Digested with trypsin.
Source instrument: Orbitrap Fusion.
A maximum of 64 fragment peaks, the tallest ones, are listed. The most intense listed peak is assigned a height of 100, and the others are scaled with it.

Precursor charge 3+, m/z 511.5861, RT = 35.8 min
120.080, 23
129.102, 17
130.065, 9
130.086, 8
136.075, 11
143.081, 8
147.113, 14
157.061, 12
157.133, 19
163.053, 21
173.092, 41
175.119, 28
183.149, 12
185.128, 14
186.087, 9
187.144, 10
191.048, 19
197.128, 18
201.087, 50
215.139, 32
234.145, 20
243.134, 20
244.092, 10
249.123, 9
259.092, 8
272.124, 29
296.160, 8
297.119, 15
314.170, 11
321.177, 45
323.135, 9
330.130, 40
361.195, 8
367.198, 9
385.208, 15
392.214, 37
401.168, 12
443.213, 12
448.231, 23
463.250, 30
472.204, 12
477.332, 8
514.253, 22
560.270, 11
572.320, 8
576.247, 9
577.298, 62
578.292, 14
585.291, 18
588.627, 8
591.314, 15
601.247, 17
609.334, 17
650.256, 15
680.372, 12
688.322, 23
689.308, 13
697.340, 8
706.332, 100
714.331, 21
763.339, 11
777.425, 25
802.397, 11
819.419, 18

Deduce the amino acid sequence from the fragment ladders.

The precursor is at m/z 511.5861, its charge is 3+, and its neutral mass is 1531.736 Da.

The y ions, taken from the C-terminus, build up from water plus a proton (19.018):
y1 147.113: +128.095 = K
y2 234.145: +87.032 = S
y3 321.177: +87.032 = S
y4 392.214: +71.037 = A
y5 463.250: +71.036 = A
y6 577.298: +114.048 = N
y7 706.332: +129.034 = E
y8 819.419: +113.087 = L/I
Going from the last y ion to the whole peptide (MH+): 713.32 = a gap that this step does not resolve

Beginning at a proton (1.007), read the b ions from the N-terminus:
b2 201.087: +200.080 = perhaps A + E (order unknown)
b3 330.130: +129.043 = E
b4 443.213: +113.083 = L/I
b5 514.253: +71.040 = A
b6 585.291: +71.038 = A
b7 714.331: +129.040 = E

Combined: <200.080>ELAAELENAASSK. These steps give only the mass of each gap. Mass does not tell L from I, so L stands for either.

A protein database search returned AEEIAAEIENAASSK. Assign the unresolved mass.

- AE: calculated 200.080, observed 200.080
Whole peptide: calculated 1531.737 Da, measured 1531.736.

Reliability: confident
Annotated peaks: 129.102 y1-H2O, 130.086 y1-NH3, 143.081 int. AA, 147.113 y1, 157.133 int. IA-CO, 173.092 a2, 185.128 int. IA, 186.087 int. NA, 201.087 b2, 215.139 int. EI-CO, 234.145 y2, 243.134 int. EI, 244.092 int. EN, 259.092 int. EE, 272.124 int. AAE, 296.160 int. EIA-H2O, 314.170 int. EIA, 321.177 y3, 330.130 b3, 385.208 int. EIAA, 392.214 y4, 443.213 b4, 463.250 y5, 514.253 b5, 560.270 y6-NH3, 577.298 y6, 585.291 b6, 688.322 y7-H2O, 689.308 y7-NH3, 706.332 y7, 714.331 b7, 802.397 y8-NH3, 819.419 y8